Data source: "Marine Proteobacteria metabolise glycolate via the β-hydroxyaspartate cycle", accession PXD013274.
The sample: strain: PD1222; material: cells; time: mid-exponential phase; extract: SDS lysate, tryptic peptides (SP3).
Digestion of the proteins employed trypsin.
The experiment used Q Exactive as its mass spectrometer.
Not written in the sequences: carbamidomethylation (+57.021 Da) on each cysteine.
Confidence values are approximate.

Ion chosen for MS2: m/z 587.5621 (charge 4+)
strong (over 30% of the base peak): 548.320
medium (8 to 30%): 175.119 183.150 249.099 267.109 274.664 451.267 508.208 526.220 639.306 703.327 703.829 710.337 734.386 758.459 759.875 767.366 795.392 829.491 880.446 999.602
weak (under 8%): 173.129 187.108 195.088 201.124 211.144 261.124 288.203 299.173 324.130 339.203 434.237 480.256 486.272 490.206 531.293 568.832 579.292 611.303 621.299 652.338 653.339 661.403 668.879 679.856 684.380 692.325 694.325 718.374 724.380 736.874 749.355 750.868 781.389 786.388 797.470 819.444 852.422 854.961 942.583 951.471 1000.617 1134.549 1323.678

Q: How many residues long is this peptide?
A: A total of 22 residues.

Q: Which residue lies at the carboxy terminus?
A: It is arginine (R).

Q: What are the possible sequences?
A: EHGTTLAGLMAEHGIAPLPYLR - secure, 99%

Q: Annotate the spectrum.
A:
* 175.119 = y1
* 183.150 = int. PL-CO
* 195.088 = int. HG
* 211.144 = int. PL
* 249.099 = b2-H2O
* 261.124 = int. PY
* 267.109 = b2
* 274.664 = y4^2
* 288.203 = y2
* 324.130 = b3
* 339.203 = int. GIAP
* 434.237 = y3-NH3
* 451.267 = y3
* 508.208 = b5-H2O
* 526.220 = b5
* 531.293 = y4-NH3
* 548.320 = y4
* 568.832 = y10^2
* 621.299 = b6-H2O
* 639.306 = b6
* 661.403 = y5
* 668.879 = y12^2
* 692.325 = b7-H2O
* 694.325 = b14-H2O^2
* 703.327 = b14^2
* 703.829 = b14^2 M+1
* 710.337 = b7
* 734.386 = y13^2
* 749.355 = b8-H2O
* 750.868 = b15-H2O^2
* 758.459 = y6
* 759.875 = b15^2
* 767.366 = b8
* 786.388 = b16-H2O^2
* 795.392 = b16^2
* 819.444 = y15^2
* 829.491 = y7
* 854.961 = y16^2
* 880.446 = b9
* 942.583 = y8
* 999.602 = y9

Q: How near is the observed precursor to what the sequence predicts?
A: Using the theoretical m/z of 587.5611, one obtains an error of +1.6 ppm.

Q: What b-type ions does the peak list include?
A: b2, b3, b5, b6, b7, b8, b9, b14, b15 and b16.